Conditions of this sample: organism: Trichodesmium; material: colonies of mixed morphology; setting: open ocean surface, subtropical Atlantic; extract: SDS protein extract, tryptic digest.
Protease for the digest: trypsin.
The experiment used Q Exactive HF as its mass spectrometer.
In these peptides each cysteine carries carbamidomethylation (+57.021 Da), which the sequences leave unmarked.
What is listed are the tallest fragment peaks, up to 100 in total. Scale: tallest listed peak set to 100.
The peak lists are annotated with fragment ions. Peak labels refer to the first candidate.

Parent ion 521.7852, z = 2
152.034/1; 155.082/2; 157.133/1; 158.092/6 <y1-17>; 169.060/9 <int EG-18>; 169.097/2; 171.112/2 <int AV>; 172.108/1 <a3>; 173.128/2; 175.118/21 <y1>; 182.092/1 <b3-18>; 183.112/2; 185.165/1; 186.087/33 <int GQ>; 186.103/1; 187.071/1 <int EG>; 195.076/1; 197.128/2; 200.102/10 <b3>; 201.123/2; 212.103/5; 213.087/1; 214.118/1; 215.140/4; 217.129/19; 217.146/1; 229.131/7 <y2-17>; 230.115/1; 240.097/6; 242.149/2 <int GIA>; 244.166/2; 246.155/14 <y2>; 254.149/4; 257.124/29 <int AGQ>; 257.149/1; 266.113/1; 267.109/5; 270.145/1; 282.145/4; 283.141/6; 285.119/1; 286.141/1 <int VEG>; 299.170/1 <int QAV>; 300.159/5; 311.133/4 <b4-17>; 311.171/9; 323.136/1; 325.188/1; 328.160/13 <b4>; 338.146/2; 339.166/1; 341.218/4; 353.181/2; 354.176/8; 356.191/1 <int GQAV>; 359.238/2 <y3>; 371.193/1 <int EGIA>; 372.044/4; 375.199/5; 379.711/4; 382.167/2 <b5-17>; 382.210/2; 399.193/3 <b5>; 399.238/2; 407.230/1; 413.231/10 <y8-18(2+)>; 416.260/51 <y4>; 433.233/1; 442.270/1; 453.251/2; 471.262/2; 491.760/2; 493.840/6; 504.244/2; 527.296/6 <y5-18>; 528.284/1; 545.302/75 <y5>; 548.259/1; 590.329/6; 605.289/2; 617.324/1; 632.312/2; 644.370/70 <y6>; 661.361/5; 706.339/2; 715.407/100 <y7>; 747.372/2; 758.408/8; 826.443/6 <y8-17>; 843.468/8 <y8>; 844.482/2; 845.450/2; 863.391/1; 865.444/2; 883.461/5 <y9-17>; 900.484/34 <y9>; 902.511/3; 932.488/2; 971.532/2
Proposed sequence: AAGQAVEGIAR
Match confidence: very strong, 99%
Modified residues: none
Formula: C43H75N15O15
Theoretical neutral mass: 1041.5567 Da
Mass error: -0.8 ppm
Matched intensity: 73%
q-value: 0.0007
Neutral mass: 1041.556 Da
Specificity: one end was not made by the enzyme
Order not fixed by the main ion series: none